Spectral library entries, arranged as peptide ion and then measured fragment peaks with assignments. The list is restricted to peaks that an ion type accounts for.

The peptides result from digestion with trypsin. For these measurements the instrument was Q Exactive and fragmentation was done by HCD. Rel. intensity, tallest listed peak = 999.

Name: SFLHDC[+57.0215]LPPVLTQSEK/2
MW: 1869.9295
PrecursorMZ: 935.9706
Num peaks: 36
101.071 30 Imm-Q
110.072 281 Imm-H
120.081 39 Imm-F
129.103 80 y1-H2O
147.113 92 y1
207.113 41 a2
223.155 34 internal LH-CO
235.108 97 b2
251.151 45 internal LH
253.093 52 internal HD
258.146 29 y2-H2O
363.188 114 y3
366.176 27 internal LHD
413.128 28 internal HDC[+57.0215]
457.256 79 a4
485.251 144 b4
485.730 32 b8++
526.210 128 internal LHDC[+57.0215]
592.295 151 y5
600.279 174 b5
705.383 150 y6
760.310 185 b6
762.382 315 y13++
818.925 41 y14++
855.384 30 b7-H2O
873.396 433 b7
901.508 99 y8
980.545 31 y9-H2O
998.554 999 y9
1111.627 115 y10
1166.563 117 b10
1271.671 145 y11
1279.646 50 b11
1362.685 33 b12-H2O
1386.694 223 y12
1523.738 42 y13
Conf.: high, 99%

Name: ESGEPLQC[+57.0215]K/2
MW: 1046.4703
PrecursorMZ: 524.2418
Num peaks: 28
101.071 85 Imm-Q
102.055 313 a1
129.103 235 y1-H2O
130.087 44 y1-NH3
145.061 32 internal SG
147.113 76 y1
159.077 52 internal GE-CO
183.149 78 internal PL-CO
187.072 482 internal GE
189.087 107 a2
199.071 115 b2-H2O
211.145 42 internal PL
217.082 61 b2
256.093 49 b3-H2O
274.103 97 b3
307.144 240 y2
323.173 316 y5++
339.204 133 internal PLQ
385.136 50 b4-H2O
417.192 122 y3-H2O
418.176 145 y3-NH3
435.204 143 y3
499.233 53 internal PLQC[+57.0215]
548.287 117 y4
628.313 43 y5-NH3
645.340 999 y5
756.370 33 y6-H2O
831.404 127 y7
Conf.: high, 99%

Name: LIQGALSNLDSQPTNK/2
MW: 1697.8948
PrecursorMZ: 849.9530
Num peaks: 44
101.071 262 Imm-Q
129.103 56 y1-H2O
130.087 25 y1-NH3
147.113 53 y1
186.087 117 internal QG
199.181 605 a2
227.176 236 b2
242.150 168 internal IQ
257.125 230 internal QGA
261.157 115 y2
299.173 22 internal IQG
327.167 58 internal QPT
355.235 220 b3
362.204 68 y3
370.209 201 internal IQGA
412.254 53 b4
441.245 91 y4-H2O
442.228 102 y4-NH3
455.298 90 a5
459.257 999 y4
466.265 68 b5-NH3
483.292 210 b5
568.385 26 a6
569.300 24 y5-H2O
570.293 67 y5-NH3
587.312 52 y5
596.375 64 b6
674.350 247 y6
727.867 272 y14-H2O++
736.871 110 y14++
789.373 246 y7
902.462 156 y8
1016.501 229 y9
1025.568 21 b10
1085.510 25 y10-H2O
1086.514 28 y10-NH3
1103.534 727 y10
1199.586 26 y11-NH3
1216.617 433 y11
1287.656 144 y12
1327.646 31 y13-NH3
1344.677 540 y13
1455.714 135 y14-NH3
1472.744 136 y14
Conf.: high, 99%

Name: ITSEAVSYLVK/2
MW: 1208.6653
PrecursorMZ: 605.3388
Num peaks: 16
102.055 206 Imm-E
129.103 568 y1-H2O
130.087 430 y1-NH3
136.076 999 Imm-Y
147.113 696 y1
187.144 895 a2
197.128 337 b2-H2O
215.139 995 b2
284.161 222 b3-H2O
359.265 186 y3
609.366 284 y5
708.436 256 y6
779.470 476 y7
908.502 200 y8
995.541 926 y9
1096.580 444 y10
Conf.: high, 99%